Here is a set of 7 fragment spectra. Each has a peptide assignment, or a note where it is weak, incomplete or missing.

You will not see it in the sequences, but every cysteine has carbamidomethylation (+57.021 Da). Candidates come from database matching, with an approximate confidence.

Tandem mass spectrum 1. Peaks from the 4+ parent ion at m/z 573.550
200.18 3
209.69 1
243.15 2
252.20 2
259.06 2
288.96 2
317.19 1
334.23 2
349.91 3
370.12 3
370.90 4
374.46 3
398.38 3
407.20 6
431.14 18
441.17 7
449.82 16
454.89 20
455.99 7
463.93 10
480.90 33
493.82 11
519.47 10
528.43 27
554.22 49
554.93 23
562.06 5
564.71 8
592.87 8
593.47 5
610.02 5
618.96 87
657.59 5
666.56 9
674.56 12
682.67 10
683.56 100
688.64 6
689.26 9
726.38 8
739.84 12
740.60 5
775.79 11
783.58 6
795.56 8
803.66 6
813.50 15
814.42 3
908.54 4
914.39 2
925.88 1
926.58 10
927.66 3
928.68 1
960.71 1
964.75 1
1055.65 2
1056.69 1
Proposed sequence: NIHPTYSLEEFVNSLEK[Label:13C(6)15N(2)]PR[Label:13C(6)15N(4)] (prob. 99%)
Fragment matches:
200.18 3 a2
209.69 1 unknown
243.15 2 unknown
252.20 2 unknown
259.06 2 unknown
288.96 2 unknown
317.19 1 unknown
334.23 2 unknown
349.91 3 unknown
370.12 3 y9+++
370.90 4 unknown
374.46 3 y6++
398.38 3 unknown
407.20 6 unknown
431.14 18 unknown
441.17 7 unknown
449.82 16 unknown
454.89 20 unknown
455.99 7 unknown
463.93 10 b8++
480.90 33 y8++
493.82 11 y12+++
519.47 10 b9-H2O++
528.43 27 b9++
554.22 49 y9++
554.93 23 unknown
562.06 5 unknown
564.71 8 unknown
592.87 8 b10++
593.47 5 unknown
610.02 5 y10-H2O++
618.96 87 y10++
657.59 5 unknown
666.56 9 b11++
674.56 12 y11-H2O++
682.67 10 unknown
683.56 100 y11++
688.64 6 unknown
689.26 9 unknown
726.38 8 b6
739.84 12 y12++
740.60 5 unknown
775.79 11 unknown
783.58 6 y13++
795.56 8 b7-H2O
803.66 6 unknown
813.50 15 b7
814.42 3 b7 isotope
908.54 4 b8-H2O
914.39 2 unknown
925.88 1 unknown
926.58 10 b8
927.66 3 b8 isotope
928.68 1 unknown
960.71 1 unknown
964.75 1 unknown
1055.65 2 b9
1056.69 1 b9 isotope

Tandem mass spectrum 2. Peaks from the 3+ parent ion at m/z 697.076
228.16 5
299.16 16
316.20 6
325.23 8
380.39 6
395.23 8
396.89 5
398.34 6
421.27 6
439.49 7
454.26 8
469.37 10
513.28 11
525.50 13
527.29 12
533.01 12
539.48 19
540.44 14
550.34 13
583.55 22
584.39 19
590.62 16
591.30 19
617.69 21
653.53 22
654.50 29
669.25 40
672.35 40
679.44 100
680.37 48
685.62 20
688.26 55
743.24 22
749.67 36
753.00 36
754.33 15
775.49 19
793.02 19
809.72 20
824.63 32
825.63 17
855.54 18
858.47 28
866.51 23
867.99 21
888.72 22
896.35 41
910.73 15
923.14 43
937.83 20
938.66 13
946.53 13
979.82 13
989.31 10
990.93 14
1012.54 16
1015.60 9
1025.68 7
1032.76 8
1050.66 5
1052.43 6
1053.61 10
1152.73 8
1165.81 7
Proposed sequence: DVVLLDVTPLSLGIEILGGR[Label:13C(6)15N(4)] (prob. 99%)
Fragment matches:
228.16 5 unknown
299.16 16 y3
316.20 6 unknown
325.23 8 unknown
380.39 6 unknown
395.23 8 unknown
396.89 5 unknown
398.34 6 unknown
421.27 6 unknown
439.49 7 unknown
454.26 8 unknown
469.37 10 y9++
513.28 11 y10++
525.50 13 y5
527.29 12 unknown
533.01 12 unknown
539.48 19 unknown
540.44 14 unknown
550.34 13 unknown
583.55 22 unknown
584.39 19 unknown
590.62 16 unknown
591.30 19 unknown
617.69 21 unknown
653.53 22 unknown
654.50 29 y6
669.25 40 unknown
672.35 40 unknown
679.44 100 unknown
680.37 48 unknown
685.62 20 unknown
688.26 55 unknown
743.24 22 unknown
749.67 36 unknown
753.00 36 unknown
754.33 15 unknown
775.49 19 y15++
793.02 19 unknown
809.72 20 unknown
824.63 32 y8
825.63 17 y8 isotope
855.54 18 b8
858.47 28 unknown
866.51 23 unknown
867.99 21 unknown
888.72 22 y17++
896.35 41 b17++
910.73 15 unknown
923.14 43 unknown
937.83 20 y9
938.66 13 y9 isotope
946.53 13 unknown
979.82 13 unknown
989.31 10 unknown
990.93 14 unknown
1012.54 16 unknown
1015.60 9 unknown
1025.68 7 unknown
1032.76 8 unknown
1050.66 5 unknown
1052.43 6 unknown
1053.61 10 unknown
1152.73 8 b11
1165.81 7 unknown

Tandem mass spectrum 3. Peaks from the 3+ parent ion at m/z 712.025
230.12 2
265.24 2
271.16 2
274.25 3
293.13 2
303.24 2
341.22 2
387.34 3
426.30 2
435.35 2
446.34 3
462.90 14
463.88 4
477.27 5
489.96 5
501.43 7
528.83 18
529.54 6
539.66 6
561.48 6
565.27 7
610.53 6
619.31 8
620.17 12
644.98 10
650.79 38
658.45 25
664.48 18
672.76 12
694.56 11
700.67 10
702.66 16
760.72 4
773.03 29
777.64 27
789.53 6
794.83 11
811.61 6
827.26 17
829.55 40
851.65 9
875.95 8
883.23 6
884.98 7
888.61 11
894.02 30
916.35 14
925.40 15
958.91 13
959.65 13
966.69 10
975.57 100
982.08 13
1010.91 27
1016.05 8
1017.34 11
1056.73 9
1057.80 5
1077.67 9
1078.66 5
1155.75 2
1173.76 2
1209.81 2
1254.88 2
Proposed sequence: no peptide assigned

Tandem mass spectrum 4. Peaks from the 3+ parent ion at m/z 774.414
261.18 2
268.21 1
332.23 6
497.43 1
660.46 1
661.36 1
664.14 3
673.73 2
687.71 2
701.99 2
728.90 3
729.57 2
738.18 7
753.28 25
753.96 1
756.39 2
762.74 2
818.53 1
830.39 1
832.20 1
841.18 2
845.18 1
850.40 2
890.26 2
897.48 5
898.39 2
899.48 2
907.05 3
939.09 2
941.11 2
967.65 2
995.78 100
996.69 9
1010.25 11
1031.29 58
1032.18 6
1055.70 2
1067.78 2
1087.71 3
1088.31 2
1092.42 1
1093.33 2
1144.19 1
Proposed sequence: M[Oxidation]IAPVLEELAADYEGK[Label:13C(6)15N(2)]ADILK[Label:13C(6)15N(2)] (prob. 90%)
Fragment matches:
261.18 2 unknown
268.21 1 unknown
332.23 6 b3
497.43 1 unknown
660.46 1 unknown
661.36 1 unknown
664.14 3 y18+++
673.73 2 unknown
687.71 2 y19+++
701.99 2 unknown
728.90 3 unknown
729.57 2 unknown
738.18 7 unknown
753.28 25 b7-NH3
753.96 1 unknown
756.39 2 unknown
762.74 2 unknown
818.53 1 unknown
830.39 1 unknown
832.20 1 unknown
841.18 2 y15++
845.18 1 unknown
850.40 2 unknown
890.26 2 unknown
897.48 5 y16++
898.39 2 unknown
899.48 2 unknown
907.05 3 unknown
939.09 2 unknown
941.11 2 unknown
967.65 2 unknown
995.78 100 y18++
996.69 9 unknown
1010.25 11 unknown
1031.29 58 y19++
1032.18 6 unknown
1055.70 2 unknown
1067.78 2 unknown
1087.71 3 y20++
1088.31 2 unknown
1092.42 1 unknown
1093.33 2 unknown
1144.19 1 unknown

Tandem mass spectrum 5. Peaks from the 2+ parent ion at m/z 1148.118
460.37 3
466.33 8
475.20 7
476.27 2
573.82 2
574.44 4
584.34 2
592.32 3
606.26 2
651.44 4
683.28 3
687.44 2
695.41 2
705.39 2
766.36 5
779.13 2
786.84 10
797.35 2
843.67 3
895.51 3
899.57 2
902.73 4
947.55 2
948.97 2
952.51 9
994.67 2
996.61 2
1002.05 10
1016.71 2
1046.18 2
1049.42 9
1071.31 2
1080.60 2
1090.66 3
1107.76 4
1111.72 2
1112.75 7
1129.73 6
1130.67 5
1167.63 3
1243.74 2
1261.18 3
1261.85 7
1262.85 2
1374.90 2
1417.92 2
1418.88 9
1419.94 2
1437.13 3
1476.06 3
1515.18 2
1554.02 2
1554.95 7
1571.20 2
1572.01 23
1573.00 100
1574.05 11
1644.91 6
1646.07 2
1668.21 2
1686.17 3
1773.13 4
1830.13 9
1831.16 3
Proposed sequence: YEVMSIPTLIVFK[Label:13C(6)15N(2)]DGQPVDK[Label:13C(6)15N(2)] (prob. 99%)
Fragment matches:
460.37 3 unknown
466.33 8 y4
475.20 7 unknown
476.27 2 unknown
573.82 2 unknown
574.44 4 unknown
584.34 2 unknown
592.32 3 b5-H2O
606.26 2 unknown
651.44 4 y6
683.28 3 unknown
687.44 2 unknown
695.41 2 unknown
705.39 2 b6-H2O
766.36 5 y7
779.13 2 unknown
786.84 10 y14++
797.35 2 unknown
843.67 3 y15++
895.51 3 unknown
899.57 2 unknown
902.73 4 y8
947.55 2 unknown
948.97 2 unknown
952.51 9 y17++
994.67 2 unknown
996.61 2 unknown
1002.05 10 y18++
1016.71 2 unknown
1046.18 2 unknown
1049.42 9 y9
1071.31 2 unknown
1080.60 2 unknown
1090.66 3 unknown
1107.76 4 unknown
1111.72 2 unknown
1112.75 7 unknown
1129.73 6 b10-H2O
1130.67 5 unknown
1167.63 3 unknown
1243.74 2 y11-H2O
1261.18 3 unknown
1261.85 7 y11
1262.85 2 y11 isotope
1374.90 2 y12
1417.92 2 unknown
1418.88 9 unknown
1419.94 2 unknown
1437.13 3 unknown
1476.06 3 y13
1515.18 2 unknown
1554.02 2 unknown
1554.95 7 y14-H2O
1571.20 2 unknown
1572.01 23 unknown
1573.00 100 y14
1574.05 11 y14 isotope
1644.91 6 b14
1646.07 2 b14 isotope
1668.21 2 unknown
1686.17 3 y15
1773.13 4 y16
1830.13 9 b16
1831.16 3 b16 isotope

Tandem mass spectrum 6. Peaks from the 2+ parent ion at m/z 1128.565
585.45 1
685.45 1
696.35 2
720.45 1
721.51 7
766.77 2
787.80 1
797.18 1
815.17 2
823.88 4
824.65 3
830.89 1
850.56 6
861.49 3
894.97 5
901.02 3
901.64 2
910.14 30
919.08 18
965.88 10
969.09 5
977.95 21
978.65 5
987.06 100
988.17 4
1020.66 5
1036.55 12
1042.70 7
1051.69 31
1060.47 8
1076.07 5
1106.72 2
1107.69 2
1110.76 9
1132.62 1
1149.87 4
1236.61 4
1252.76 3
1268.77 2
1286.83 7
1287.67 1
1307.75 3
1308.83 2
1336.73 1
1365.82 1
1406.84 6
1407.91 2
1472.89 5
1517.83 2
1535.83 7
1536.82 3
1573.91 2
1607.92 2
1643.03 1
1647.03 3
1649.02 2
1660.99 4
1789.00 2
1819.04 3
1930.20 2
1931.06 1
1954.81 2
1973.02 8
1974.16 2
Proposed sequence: ALVPSGASTGEHEAVELR[Label:13C(6)15N(4)]DGDK[Label:13C(6)15N(2)] (prob. 99%)
Fragment matches:
585.45 1 unknown
685.45 1 unknown
696.35 2 unknown
720.45 1 unknown
721.51 7 y6
766.77 2 unknown
787.80 1 unknown
797.18 1 unknown
815.17 2 unknown
823.88 4 unknown
824.65 3 unknown
830.89 1 unknown
850.56 6 y7
861.49 3 unknown
894.97 5 y17++
901.02 3 unknown
901.64 2 unknown
910.14 30 unknown
919.08 18 unknown
965.88 10 b19++
969.09 5 unknown
977.95 21 y19-H2O++
978.65 5 unknown
987.06 100 y19++
988.17 4 unknown
1020.66 5 y9
1036.55 12 y20++
1042.70 7 unknown
1051.69 31 b21++
1060.47 8 unknown
1076.07 5 unknown
1106.72 2 unknown
1107.69 2 b12
1110.76 9 unknown
1132.62 1 unknown
1149.87 4 y10
1236.61 4 b13
1252.76 3 unknown
1268.77 2 y11-H2O
1286.83 7 y11
1287.67 1 y11 isotope
1307.75 3 b14
1308.83 2 b14 isotope
1336.73 1 unknown
1365.82 1 unknown
1406.84 6 b15
1407.91 2 b15 isotope
1472.89 5 y13
1517.83 2 b16-H2O
1535.83 7 b16
1536.82 3 b16 isotope
1573.91 2 unknown
1607.92 2 unknown
1643.03 1 unknown
1647.03 3 unknown
1649.02 2 unknown
1660.99 4 y15
1789.00 2 y17
1819.04 3 unknown
1930.20 2 b19
1931.06 1 b19 isotope
1954.81 2 unknown
1973.02 8 y19
1974.16 2 y19 isotope

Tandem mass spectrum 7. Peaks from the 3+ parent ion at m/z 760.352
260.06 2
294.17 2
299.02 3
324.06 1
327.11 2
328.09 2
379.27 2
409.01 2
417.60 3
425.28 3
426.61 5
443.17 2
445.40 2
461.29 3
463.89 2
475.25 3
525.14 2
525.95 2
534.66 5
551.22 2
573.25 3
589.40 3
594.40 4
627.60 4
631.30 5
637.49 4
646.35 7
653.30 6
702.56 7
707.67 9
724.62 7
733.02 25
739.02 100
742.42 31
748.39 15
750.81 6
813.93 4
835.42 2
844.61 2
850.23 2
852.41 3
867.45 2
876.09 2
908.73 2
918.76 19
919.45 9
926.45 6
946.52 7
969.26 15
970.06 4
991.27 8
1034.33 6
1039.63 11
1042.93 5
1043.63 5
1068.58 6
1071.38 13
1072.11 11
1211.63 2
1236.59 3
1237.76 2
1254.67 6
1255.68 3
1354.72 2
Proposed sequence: HGM[Oxidation]TPIICVGETDEER[Label:13C(6)15N(4)]ESGK[Label:13C(6)15N(2)] (prob. 99%)
Fragment matches:
260.06 2 unknown
294.17 2 unknown
299.02 3 unknown
324.06 1 unknown
327.11 2 unknown
328.09 2 unknown
379.27 2 unknown
409.01 2 unknown
417.60 3 unknown
425.28 3 b4-H2O
426.61 5 unknown
443.17 2 b4
445.40 2 unknown
461.29 3 unknown
463.89 2 b8++
475.25 3 unknown
525.14 2 unknown
525.95 2 unknown
534.66 5 unknown
551.22 2 unknown
573.25 3 unknown
589.40 3 unknown
594.40 4 y5
627.60 4 unknown
631.30 5 unknown
637.49 4 unknown
646.35 7 unknown
653.30 6 b6
702.56 7 unknown
707.67 9 unknown
724.62 7 unknown
733.02 25 unknown
739.02 100 unknown
742.42 31 unknown
748.39 15 b7-H2O or y13-H2O++
750.81 6 unknown
813.93 4 y14++
835.42 2 unknown
844.61 2 unknown
850.23 2 unknown
852.41 3 y7
867.45 2 unknown
876.09 2 unknown
908.73 2 unknown
918.76 19 y16++
919.45 9 unknown
926.45 6 unknown
946.52 7 unknown
969.26 15 y17++
970.06 4 unknown
991.27 8 b17++
1034.33 6 unknown
1039.63 11 unknown
1042.93 5 unknown
1043.63 5 unknown
1068.58 6 y9
1071.38 13 y19++
1072.11 11 unknown
1211.63 2 b11
1236.59 3 unknown
1237.76 2 unknown
1254.67 6 y11
1255.68 3 y11 isotope
1354.72 2 unknown

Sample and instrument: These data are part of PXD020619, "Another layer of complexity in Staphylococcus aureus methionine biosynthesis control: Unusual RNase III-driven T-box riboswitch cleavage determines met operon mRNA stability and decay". Source organism: Staphylococcus aureus subsp. aureus str. Newman. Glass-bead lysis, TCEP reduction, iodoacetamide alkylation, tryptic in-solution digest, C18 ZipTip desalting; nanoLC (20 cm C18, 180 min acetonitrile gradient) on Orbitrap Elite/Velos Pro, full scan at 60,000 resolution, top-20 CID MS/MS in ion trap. Protein cleavage by trypsin. Low-resolution MS/MS; allow 0.5 m/z on fragment masses.